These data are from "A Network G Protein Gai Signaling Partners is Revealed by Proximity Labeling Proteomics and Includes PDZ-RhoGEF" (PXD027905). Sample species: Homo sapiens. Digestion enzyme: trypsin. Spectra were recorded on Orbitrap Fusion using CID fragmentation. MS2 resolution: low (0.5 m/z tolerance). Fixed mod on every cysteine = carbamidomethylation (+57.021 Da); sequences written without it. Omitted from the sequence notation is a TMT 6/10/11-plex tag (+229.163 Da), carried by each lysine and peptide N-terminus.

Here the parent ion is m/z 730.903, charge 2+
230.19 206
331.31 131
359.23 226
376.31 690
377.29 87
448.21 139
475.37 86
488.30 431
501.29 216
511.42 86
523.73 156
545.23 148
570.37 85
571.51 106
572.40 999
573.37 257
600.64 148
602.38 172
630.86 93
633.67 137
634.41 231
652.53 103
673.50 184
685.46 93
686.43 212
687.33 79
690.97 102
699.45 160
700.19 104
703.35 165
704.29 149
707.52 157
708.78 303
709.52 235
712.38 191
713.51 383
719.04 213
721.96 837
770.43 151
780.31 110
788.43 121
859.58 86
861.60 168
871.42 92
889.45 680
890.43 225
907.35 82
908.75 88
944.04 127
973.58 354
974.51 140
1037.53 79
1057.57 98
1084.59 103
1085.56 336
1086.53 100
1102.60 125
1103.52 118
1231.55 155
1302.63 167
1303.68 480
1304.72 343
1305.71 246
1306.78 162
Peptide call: EEGGEGTPVK (prob. 0.99)
Mods: only the fixed ones
Molecular formula: C57[13C]8H107N13[15N]2O22
Matched intensity: 55%
Cleavages seen: 8 of 9
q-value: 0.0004
Neutral mass: 1459.791 Da
Residues whose order the peaks leave open: E5-G6
Peaks accounted for:
230.19 206 ?
331.31 131 a1
359.23 226 b1
376.31 690 y1
377.29 87 y1 isotope
448.21 139 ?
475.37 86 y2
488.30 431 b2
501.29 216 ?
511.42 86 ?
523.73 156 ?
545.23 148 b3
570.37 85 ?
571.51 106 ?
572.40 999 y3
573.37 257 y3 isotope
600.64 148 ?
602.38 172 b4
630.86 93 ?
633.67 137 ?
634.41 231 ?
652.53 103 ?
673.50 184 y4
685.46 93 ?
686.43 212 ?
687.33 79 ?
690.97 102 ?
699.45 160 ?
700.19 104 ?
703.35 165 a5
704.29 149 ?
707.52 157 ?
708.78 303 ?
709.52 235 ?
712.38 191 ?
713.51 383 y5-NH3 or b5-H2O
719.04 213 ?
721.96 837 p-H2O 2+
770.43 151 b6-H2O
780.31 110 ?
788.43 121 b6
859.58 86 y6
861.60 168 ?
871.42 92 b7-H2O
889.45 680 b7
890.43 225 b7 isotope
907.35 82 ?
908.75 88 ?
944.04 127 ?
973.58 354 y8
974.51 140 y8 isotope
1037.53 79 ?
1057.57 98 a9
1084.59 103 y9-H2O
1085.56 336 b9
1086.53 100 b9 isotope
1102.60 125 y9
1103.52 118 ?
1231.55 155 ?
1302.63 167 ?
1303.68 480 ?
1304.72 343 ?
1305.71 246 ?
1306.78 162 ?